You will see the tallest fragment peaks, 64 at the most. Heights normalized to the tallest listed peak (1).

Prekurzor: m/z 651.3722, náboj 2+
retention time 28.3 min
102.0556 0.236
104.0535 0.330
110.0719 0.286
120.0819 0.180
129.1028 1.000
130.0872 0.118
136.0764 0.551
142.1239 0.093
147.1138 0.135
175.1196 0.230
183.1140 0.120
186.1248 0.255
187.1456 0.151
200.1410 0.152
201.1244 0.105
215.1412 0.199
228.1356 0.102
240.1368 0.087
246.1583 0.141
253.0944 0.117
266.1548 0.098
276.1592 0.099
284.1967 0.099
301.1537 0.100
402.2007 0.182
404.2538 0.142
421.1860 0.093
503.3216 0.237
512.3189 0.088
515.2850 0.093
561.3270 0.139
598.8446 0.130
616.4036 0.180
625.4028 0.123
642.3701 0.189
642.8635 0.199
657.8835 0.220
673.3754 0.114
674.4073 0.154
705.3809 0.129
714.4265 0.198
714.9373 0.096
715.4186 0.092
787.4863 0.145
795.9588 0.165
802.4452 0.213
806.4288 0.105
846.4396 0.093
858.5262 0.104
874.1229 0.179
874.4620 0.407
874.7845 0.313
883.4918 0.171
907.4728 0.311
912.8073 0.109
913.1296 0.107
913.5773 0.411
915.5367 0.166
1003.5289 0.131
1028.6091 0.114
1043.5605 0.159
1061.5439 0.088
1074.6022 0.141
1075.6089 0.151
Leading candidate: QVDTALITEIAK
Confidence: probable
Alternatives: none
Calculated mass: 1300.7238 Da
Precursor error: +4.6 ppm
Explained intensity: 27%
Backbone bonds with an ion: 6 of 11
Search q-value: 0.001
Measured neutral mass: 1300.730 Da
Peak assignments: 102.0556 -> Imm-E, 129.1028 -> y(1)-H2O, 130.0872 -> y(1)-NH3, 147.1138 -> y(1), 200.1410 -> a(2), 201.1244 -> y(2)-NH3, 228.1356 -> b(2), 561.3270 -> y(5), 642.3701 -> precursor-H2O++, 642.8635 -> precursor-NH3++, 674.4073 -> y(6), 787.4863 -> y(7), 858.5262 -> y(8), 1074.6022 -> y(10), 1075.6089 -> y(10) isotope
Probable second peptide in the scan: IGKNVLEEMYLTGKDPSLIVKEK (4+), giving 503.3216 -> y(4), 512.3189 -> b(5), 616.4036 -> y(5), 625.4028 -> b(6), 883.4918 -> b(8)

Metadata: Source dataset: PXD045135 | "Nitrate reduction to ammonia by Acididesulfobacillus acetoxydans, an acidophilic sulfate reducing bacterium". Biological source: Acididesulfobacillus acetoxydans. Conditions of this sample: strain: DSM 29876; material: cells; medium: anoxic basal medium with glycerol and yeast extract; time: mid-exponential phase; treatment: nitrate as electron acceptor (20 mM nitrate). Protease for the digest: trypsin. Instrument and fragmentation method: Orbitrap Exploris 480, HCD.